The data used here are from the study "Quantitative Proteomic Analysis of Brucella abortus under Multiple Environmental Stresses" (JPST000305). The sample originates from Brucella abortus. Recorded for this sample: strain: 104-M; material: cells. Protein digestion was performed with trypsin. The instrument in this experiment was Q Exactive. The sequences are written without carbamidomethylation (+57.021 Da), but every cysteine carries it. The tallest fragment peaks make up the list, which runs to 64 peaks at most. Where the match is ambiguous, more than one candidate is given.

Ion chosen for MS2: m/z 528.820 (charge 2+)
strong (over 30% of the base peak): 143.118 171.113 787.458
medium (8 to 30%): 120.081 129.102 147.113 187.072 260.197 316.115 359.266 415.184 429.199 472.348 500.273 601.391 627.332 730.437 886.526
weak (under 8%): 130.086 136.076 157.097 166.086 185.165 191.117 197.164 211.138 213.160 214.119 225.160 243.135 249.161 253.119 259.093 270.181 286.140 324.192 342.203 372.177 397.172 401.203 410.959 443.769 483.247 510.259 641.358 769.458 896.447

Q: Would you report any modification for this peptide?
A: No, nothing to report.

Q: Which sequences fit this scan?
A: GLVGEEIVIK (very high)

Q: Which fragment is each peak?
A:
787.458	y7
143.118	a2
171.113	b2
886.526	y8
429.199	GEEI internal
316.115	GEE internal
359.266	y3
260.197	y2
147.113	y1
730.437	y6
472.348	y4
187.072	GE internal
415.184	VGEE internal
601.391	y5
129.102	y1-H2O
157.097	VG internal
270.181	b3
185.165	LV-CO internal
130.086	y1-NH3
286.140	VGE internal
342.203	EIV internal
243.135	EI internal
372.177	EEI internal
213.160	LV internal
259.093	EE internal
324.192	EIV-H2O internal
443.769	y8²⁺

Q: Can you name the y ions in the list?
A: y1, y2, y3, y4, y5, y6, y7 and y8.